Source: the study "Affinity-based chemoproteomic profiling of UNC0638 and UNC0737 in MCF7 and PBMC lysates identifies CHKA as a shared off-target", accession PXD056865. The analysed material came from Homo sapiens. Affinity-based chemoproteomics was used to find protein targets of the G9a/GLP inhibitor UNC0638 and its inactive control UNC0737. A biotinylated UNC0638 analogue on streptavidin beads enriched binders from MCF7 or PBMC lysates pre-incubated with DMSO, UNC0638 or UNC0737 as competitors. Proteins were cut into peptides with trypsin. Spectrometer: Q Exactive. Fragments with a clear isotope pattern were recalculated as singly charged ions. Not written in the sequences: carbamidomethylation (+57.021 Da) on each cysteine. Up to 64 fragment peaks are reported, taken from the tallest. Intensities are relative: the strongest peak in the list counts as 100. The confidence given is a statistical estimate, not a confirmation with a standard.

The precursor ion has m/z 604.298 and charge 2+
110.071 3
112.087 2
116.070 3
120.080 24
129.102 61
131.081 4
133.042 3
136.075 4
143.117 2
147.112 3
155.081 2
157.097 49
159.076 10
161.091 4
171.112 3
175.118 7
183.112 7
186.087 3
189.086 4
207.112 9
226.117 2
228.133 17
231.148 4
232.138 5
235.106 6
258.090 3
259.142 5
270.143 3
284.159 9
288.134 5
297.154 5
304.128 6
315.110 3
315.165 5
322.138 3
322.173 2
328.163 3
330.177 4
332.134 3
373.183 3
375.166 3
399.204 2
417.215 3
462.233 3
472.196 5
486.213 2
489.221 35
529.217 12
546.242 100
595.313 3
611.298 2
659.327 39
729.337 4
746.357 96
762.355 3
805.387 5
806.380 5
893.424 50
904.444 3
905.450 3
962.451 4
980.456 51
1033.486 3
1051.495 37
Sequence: GVASFSLGPCGR (0.99)
Mods: only the fixed ones
Backbone bonds with an ion: 9 of 11
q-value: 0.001
Protein: Azurocidin (AZU1, P20160)
Location: 213-224
Precursor neutral mass: 1206.581 Da
Specificity: one end was not made by the enzyme
Annotated peaks: 175.118 (y1), 232.138 (y2), 489.221 (y4), 546.242 (y5), 659.327 (y6), 746.357 (y7), 893.424 (y8), 980.456 (y9), 1051.495 (y10), 157.097 (b2), 228.133 (b3), 315.165 (b4), 462.233 (b5), 472.196 (y4-NH3), 529.217 (y5-NH3), 729.337 (y7-NH3), 962.451 (y9-H2O), 297.154 (b4-H2O), 129.102 (a2), 131.081 (AS-CO internal), 143.117 (VA-CO internal), 155.081 (GP internal), 159.076 (AS internal), 171.112 (VA internal), 207.112 (SF-CO internal), 235.106 (SF internal), 258.090 (PC internal), 304.128 (SFS-H2O internal), 315.110 (GPC internal), 322.138 (SFS internal), 112.087 (immonium R-NH3), 120.080 (immonium F), 133.042 (immonium C(cam))